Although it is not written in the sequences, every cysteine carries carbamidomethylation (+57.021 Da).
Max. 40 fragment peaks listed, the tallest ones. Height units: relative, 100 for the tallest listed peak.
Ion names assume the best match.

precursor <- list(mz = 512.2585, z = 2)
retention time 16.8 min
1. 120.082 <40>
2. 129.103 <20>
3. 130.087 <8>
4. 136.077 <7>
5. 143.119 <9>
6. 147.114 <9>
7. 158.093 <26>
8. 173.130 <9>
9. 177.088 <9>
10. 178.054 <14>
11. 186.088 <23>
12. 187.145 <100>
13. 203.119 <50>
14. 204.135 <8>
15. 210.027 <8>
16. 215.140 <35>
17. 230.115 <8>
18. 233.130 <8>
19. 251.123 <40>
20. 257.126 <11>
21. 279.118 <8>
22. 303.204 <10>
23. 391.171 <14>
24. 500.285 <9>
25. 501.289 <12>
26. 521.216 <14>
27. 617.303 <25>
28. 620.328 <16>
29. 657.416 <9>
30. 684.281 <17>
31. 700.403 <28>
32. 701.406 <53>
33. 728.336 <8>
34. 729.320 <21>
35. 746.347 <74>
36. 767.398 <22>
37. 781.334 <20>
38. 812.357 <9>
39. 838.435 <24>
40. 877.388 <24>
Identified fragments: 120.082 imm F | 129.103 y1-18 | 130.087 y1-17 | 147.114 y1 | 158.093 a2 | 186.088 b2 | 204.135 y2 | 257.126 b3 | 303.204 y3 | 620.328 y6 | 767.398 y7 | 838.435 y8
Best hit: NAAFSTEVGK
Posterior probability: 99%
Close rivals: none in contention
Modified residues: none
Formula: C44H70N12O16
Cleavages seen: 6 of 9
Measured neutral mass: 1022.502 Da
Peptide ends: one end was not made by the enzyme

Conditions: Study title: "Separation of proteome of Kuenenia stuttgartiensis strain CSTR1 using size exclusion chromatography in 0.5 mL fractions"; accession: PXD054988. The sample comes from Candidatus Kuenenia stuttgartensis. French press lysis, SEC (Superdex 200, 100 mM ammonium bicarbonate), GAPDH internal standard, DTT/IAA, trypsin digestion, C18 desalting, nano-LC-MS/MS on Orbitrap Fusion, 60 min gradient. Recorded for this sample: run type: fraction series; strain: CSTR1; material: cell extract; extract: size exclusion fraction F3 (0.5 mL); fraction: F3. The proteins underwent trypsin digestion. Acquisition: HCD on Orbitrap Fusion.